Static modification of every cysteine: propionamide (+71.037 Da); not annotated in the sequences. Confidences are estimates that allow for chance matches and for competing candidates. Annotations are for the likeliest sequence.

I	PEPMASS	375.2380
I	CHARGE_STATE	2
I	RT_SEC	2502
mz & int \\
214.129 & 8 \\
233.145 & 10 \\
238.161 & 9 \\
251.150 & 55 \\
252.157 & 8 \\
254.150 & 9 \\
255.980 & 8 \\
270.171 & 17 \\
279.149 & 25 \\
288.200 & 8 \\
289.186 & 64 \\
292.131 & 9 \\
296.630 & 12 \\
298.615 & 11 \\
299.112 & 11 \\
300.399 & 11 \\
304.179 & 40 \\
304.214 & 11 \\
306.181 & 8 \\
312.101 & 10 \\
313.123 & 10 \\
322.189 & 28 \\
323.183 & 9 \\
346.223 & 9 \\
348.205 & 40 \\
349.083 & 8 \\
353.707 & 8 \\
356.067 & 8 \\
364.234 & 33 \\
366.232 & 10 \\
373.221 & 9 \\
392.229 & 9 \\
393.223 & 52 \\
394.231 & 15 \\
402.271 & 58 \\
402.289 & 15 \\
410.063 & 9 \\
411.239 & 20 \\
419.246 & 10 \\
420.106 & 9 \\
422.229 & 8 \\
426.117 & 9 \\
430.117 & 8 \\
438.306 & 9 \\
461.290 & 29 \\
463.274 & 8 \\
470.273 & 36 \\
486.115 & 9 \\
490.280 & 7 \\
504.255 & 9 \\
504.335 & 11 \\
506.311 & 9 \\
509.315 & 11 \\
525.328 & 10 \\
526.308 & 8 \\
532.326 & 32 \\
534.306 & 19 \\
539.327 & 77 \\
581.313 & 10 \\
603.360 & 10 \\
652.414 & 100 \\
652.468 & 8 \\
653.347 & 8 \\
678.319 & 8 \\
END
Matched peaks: 289.186: y3 +AAK | 402.271: y4 +I | 539.327: y5 +H | 270.171: y5²⁺ | 652.414: y6 +L | 348.205: b3 +PLH | 461.290: b4 +I | 532.326: b5 +A | 603.360: b6 +A | 366.232: precursor-H2O²⁺ | 322.189: internal HIA | 364.234: internal LHI | 393.223: internal HIAA
Call: PLHIAAK [90%]; or PLHLAAK [10%]
Modified residues: none
Calculated monoisotopic mass: 748.4596 Da
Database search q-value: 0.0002
Termini: one end was not made by the enzyme

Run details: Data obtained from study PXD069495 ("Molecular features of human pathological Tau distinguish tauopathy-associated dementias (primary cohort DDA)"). The sample was sourced from Homo sapiens. The sample: material: cerebral cortex; clinical group: Alzheimer disease; extract: sarkosyl-insoluble fraction. Proteins were subjected to digestion with trypsin. The measurements were made on timsTOF Pro.